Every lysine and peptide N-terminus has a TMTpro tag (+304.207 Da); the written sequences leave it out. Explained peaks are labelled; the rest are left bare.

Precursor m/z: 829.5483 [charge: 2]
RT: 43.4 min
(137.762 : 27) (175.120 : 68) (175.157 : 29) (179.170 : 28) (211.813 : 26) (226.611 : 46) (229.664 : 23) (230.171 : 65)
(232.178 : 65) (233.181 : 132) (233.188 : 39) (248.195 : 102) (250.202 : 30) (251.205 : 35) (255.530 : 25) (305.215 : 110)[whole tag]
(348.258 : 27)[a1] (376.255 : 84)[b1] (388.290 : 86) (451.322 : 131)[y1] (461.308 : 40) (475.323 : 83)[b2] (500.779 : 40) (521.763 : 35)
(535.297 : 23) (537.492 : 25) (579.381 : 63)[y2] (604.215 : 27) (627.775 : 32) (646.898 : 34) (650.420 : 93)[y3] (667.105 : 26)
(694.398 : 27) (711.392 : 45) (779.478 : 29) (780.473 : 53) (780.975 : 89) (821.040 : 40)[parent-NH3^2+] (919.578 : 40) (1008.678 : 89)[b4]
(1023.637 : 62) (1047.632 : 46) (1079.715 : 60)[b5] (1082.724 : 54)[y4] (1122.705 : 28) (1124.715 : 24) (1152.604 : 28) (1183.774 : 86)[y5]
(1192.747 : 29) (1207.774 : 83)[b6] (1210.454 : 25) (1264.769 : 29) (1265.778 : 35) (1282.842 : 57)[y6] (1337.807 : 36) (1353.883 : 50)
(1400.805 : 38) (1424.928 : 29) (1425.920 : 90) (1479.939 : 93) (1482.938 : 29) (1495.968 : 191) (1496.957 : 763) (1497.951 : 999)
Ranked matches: {"AVTKAQK": "secure"}
Formula: C56[13C]21H135N13[15N]6O19; Calculated monoisotopic mass: 1657.0708 Da; Precursor mass error: +6.8 ppm; Intensity explained: 21%; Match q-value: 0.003; Stretches of unproven order: none

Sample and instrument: The sample analysed here came from Mus musculus. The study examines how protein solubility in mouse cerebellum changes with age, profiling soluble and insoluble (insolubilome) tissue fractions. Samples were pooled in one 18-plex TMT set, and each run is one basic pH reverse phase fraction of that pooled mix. Sample conditions: run type: fraction series; material: cerebellum; fraction: 30. Proteins were digested with trypsin. The instrument was Orbitrap Exploris 480, and the fragmentation method was HCD.